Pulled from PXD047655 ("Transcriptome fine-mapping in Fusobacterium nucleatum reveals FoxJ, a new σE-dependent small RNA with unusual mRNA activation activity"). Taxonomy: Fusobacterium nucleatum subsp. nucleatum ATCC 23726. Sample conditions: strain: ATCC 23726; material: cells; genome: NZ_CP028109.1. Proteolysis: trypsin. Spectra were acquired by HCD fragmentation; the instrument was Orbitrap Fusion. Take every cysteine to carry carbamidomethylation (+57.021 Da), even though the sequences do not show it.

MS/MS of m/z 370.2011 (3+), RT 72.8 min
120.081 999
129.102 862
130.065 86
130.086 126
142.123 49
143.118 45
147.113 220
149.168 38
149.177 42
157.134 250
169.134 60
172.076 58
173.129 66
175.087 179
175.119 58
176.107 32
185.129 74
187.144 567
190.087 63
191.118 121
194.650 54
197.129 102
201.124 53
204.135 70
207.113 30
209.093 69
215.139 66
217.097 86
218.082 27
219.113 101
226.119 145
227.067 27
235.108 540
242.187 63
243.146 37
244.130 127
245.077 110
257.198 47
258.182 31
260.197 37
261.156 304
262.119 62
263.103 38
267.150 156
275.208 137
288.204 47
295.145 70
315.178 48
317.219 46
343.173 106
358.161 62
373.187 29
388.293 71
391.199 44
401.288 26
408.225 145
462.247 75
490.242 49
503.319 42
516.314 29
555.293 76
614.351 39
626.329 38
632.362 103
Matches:
* DFTIEDLKK: 0.99
Chemical formula: C50H81N11O17 | Calculated mass: 1107.5812 Da | Error: +0.3 ppm | Bond coverage: 6 of 8 | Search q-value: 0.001 | Protein's organism: Fusobacterium nucleatum | Order not shown by the fragments: D1-F2, T3-I4
Annotation:
120.081,imm F
129.102,y1-H2O
130.086,y1-NH3
147.113,y1
194.650,y3++
235.108,a2
257.198,y2-H2O
258.182,y2-NH3
263.103,b2
275.208,y2
358.161,internal IED
388.293,y3
503.319,y4
614.351,y5-H2O
632.362,y5